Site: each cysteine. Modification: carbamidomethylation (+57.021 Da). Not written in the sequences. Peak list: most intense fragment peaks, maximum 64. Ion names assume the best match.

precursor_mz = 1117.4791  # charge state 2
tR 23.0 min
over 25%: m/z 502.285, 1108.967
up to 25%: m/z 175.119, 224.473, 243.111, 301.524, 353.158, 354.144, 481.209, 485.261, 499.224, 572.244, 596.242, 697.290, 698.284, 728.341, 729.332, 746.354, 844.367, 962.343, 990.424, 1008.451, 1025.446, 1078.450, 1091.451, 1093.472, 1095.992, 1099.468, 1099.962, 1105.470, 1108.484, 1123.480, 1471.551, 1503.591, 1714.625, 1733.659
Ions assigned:
ion	m/z
y1+ +R	175.119
y5+	502.285
y7+ +ED	746.354
y9+ +FD	1008.451
y10+ +D	1123.480
b3+ +QGG	243.111
b5+ +QQ	499.224
y5-NH3+	485.261
y7-H2O+	728.341
y7-NH3+	729.332
y10-H2O+	1105.470
b4-H2O+	353.158
b4-NH3+	354.144
b6-NH3+	596.242
b7-NH3+	697.290
b11-H2O+	1093.472
p-NH3++	1108.967
What it could be:
  QGGQQNTGPQDDFDEDGGGRR: 0.90
Molecular formula: C87H132N32O38
Calculated mass: 2232.9380 Da
Precursor error: +2.5 ppm
Share of listed intensity explained: 68%
Bonds covered: 7 of 20

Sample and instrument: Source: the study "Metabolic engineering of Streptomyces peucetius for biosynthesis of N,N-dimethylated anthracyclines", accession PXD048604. Source species: Streptomyces peucetius subsp. caesius. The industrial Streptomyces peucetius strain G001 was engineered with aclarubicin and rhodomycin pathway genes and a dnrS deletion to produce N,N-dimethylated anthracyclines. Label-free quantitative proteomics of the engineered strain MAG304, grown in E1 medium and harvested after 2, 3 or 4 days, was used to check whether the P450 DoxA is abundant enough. The protease here was trypsin. For these measurements the instrument was Q Exactive HF and fragmentation was done by HCD.